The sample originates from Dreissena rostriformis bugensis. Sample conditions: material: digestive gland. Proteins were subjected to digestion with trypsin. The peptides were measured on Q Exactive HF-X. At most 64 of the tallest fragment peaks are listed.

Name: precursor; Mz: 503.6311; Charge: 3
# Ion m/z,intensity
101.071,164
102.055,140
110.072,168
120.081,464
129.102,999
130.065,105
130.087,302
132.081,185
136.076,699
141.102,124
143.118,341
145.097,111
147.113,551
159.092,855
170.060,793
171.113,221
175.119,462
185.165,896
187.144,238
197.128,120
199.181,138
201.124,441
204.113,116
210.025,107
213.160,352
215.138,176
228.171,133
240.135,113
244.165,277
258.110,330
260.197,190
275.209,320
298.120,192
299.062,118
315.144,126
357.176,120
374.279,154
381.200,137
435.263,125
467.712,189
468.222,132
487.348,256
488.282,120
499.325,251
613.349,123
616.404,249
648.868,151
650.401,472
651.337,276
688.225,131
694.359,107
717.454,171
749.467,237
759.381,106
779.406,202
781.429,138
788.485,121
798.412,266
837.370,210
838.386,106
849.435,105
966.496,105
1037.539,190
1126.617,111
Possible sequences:
#1 VLAVAADVRDPAAIK [99%]
Chemical formula: C67H117N19O20; Theoretical neutral mass: 1507.8722 Da; Bond coverage: 7 of 14; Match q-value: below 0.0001
Peaks accounted for:
m/z 129.10: y1-H2O
m/z 130.09: y1-NH3
m/z 147.11: y1
m/z 185.17: a2
m/z 213.16: b2
m/z 260.20: y2
m/z 435.26: y8(2+)
m/z 499.33: y5
m/z 613.35: y12(2+)
m/z 648.87: y13(2+)
m/z 1126.62: y11